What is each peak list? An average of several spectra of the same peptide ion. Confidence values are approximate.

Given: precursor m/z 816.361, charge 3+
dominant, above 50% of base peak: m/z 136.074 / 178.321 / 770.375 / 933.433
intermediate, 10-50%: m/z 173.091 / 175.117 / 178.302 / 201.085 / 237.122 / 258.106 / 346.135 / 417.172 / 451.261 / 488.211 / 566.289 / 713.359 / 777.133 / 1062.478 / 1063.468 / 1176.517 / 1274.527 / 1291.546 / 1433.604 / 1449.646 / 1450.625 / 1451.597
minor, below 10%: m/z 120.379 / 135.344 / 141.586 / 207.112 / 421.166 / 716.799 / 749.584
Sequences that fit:
* EAYAADITYGTN[Deamidated]NEYGFDYLR (fairly confident)
* EAYAADITYGTNN[Deamidated]EYGFDYLR (doubtful)
Elemental formula: C110H151N25O39
Theoretical neutral mass: 2446.0601 Da
Share of listed intensity explained: 72%
Backbone bonds with an ion: 10 of 20
Protein match: Protein translocase subunit SecA (secA, P10408)
Location: 168-188
Order not shown by the fragments: E1-A2, Y3-T11, Y19-L20
Ions assigned, taking the likeliest candidate:
mz,ion
175.12,y1
451.26,y3
566.29,y4
713.36,y5
770.38,y6
933.43,y7
1062.48,y8
1176.52,y9
1291.55,y10
201.09,b2
1274.53,y10-17
716.80,y12-17^2+
346.14,b3-18
417.17,b4-18
488.21,b5-18
173.09,a2
258.11,int. AAD
421.17,int. YAAD
136.07,immonium Y
1063.47,y8 isotope

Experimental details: This sample is of Escherichia coli origin. Ion dissociation was performed by HCD.